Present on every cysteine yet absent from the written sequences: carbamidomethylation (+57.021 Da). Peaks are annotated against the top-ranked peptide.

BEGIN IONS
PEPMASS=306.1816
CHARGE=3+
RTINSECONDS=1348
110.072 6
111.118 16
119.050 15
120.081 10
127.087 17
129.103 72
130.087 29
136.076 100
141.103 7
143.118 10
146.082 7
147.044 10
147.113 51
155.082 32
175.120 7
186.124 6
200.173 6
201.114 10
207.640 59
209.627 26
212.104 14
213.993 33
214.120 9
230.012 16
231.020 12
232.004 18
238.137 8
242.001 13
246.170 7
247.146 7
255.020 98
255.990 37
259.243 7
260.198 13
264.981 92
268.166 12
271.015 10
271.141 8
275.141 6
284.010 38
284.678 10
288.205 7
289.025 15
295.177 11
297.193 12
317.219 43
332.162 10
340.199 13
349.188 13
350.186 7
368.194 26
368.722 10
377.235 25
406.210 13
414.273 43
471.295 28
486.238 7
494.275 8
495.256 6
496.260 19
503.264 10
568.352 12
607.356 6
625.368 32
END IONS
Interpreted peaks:
129.103  y1-H2O
130.087  y1-NH3
136.076  imm(Y)
147.113  y1
207.640  y4++
212.104  int GPG
260.198  y2
268.166  int PGI
275.141  b2-NH3
284.678  y6++
317.219  y3
332.162  b3-NH3
340.199  int KGPG
349.188  b3
368.722  y8-NH3++
377.235  y8++
414.273  y4
471.295  y5
486.238  b5-NH3
503.264  b5
568.352  y6
625.368  y7
Putative peptide: YKGPGPGIK
Match probability: 0.99
Other candidates: none close
Mass error: +5.6 ppm
Matched intensity: 46%
Backbone bonds with an ion: 8 of 8
Organism: Homo sapiens
Neutral mass: 915.523 Da

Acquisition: The sample comes from Homo sapiens. These are HCD spectra.